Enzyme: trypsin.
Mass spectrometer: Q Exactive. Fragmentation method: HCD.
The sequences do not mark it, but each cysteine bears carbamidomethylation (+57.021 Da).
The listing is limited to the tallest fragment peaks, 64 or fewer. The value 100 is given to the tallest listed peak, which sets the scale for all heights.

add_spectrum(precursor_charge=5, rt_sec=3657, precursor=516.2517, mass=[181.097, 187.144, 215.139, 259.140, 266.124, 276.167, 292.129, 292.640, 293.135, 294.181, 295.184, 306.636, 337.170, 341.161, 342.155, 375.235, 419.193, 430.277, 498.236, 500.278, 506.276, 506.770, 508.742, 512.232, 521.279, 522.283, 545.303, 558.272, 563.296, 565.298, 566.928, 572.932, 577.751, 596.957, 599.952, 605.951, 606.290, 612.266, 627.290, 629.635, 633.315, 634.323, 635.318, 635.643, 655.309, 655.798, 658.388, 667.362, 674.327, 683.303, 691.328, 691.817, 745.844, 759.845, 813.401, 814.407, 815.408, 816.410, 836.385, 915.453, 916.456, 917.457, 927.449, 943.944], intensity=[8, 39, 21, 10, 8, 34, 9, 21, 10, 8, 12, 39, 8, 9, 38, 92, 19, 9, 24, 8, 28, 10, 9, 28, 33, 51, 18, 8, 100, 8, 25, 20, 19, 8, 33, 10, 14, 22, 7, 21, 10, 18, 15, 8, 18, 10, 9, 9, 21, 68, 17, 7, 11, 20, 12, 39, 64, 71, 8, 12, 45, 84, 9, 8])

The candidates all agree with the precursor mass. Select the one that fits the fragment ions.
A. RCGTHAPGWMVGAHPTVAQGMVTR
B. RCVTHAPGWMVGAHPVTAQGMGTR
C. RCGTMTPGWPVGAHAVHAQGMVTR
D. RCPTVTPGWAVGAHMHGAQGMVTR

(A)
Matched b and y ions per candidate: 18 for A, 1 for B, 8 for C and 9 for D.

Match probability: 99%
Fragment ions: 276.167 y2, 375.235 y3, 506.276 y4, 563.296 y5, 612.266 b5, 306.636 b5++, 683.303 b6, 342.155 b6++, 419.193 b8++, 512.232 b9++, 577.751 b10++, 627.290 b11++, 655.798 b12++, 759.845 b14++, 572.932 b16+++, 605.951 b17+++, 943.944 b18++, 629.635 b18+++, 259.140 y2-NH3, 674.327 y6-NH3, 521.279 y10-H2O++, 655.309 a6, 266.124 int GAH, 341.161 int PGW, 606.290 b17+++ iso1